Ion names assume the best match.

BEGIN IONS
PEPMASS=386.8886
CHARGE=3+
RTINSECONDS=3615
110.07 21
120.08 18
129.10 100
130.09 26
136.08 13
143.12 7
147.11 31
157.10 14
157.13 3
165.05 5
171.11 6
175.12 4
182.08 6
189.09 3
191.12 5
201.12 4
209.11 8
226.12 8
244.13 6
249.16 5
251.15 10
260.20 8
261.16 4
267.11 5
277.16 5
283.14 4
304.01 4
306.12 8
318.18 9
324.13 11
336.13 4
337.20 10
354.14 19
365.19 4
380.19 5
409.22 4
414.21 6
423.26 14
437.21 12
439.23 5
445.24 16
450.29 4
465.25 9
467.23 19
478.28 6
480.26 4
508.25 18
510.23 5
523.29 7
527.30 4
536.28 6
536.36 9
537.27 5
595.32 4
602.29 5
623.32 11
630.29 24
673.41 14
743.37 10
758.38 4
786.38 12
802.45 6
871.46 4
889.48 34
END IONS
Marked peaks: 147.11 y1, 260.20 y2, 423.26 y3, 673.41 y5, 337.20 y5²⁺, 802.45 y6, 889.48 y7, 445.24 y7²⁺, 523.29 y9²⁺, 171.11 b2, 623.32 b6, 129.10 y1-H2O, 130.09 y1-NH3, 871.46 y7-H2O, 143.12 a2, 595.32 a6, 226.12 int(GVS-H2O), 244.13 int(GVS), 336.13 int(SEH-H2O), 354.14 int(SEH), 380.19 int(EHL), 414.21 int(HLY), 467.23 int(SEHL), 527.30 int(HLYI), 110.07 Imm-H, 136.08 Imm-Y
Candidate sequences:
1. IGVSEHLYIK: 99%
Elemental formula: C54H87N13O15; Monoisotopic mass: 1157.6445 Da; Error: -0.4 ppm; From protein: Uncharacterized protein (HCBAA847_1833, A0AAI8MNV2); Position in protein: 430-439; Protein's organism: Helicobacter cinaedi; Order not shown by the fragments: none
Probable second peptide in the scan: HADIAIAFGNK, 3+, precursor 386.21. Ions: 261.16 y2, 318.18 y3, 324.13 b3, 437.21 b4, 465.25 y4, 508.25 b5, 536.28 y5

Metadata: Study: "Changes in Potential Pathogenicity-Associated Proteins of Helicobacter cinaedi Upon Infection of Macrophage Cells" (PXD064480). The origin of the sample is Helicobacter cinaedi CCUG 18818 = ATCC BAA-847. Enzymatic digestion was performed using trypsin. The spectra were recorded on Q Exactive HF.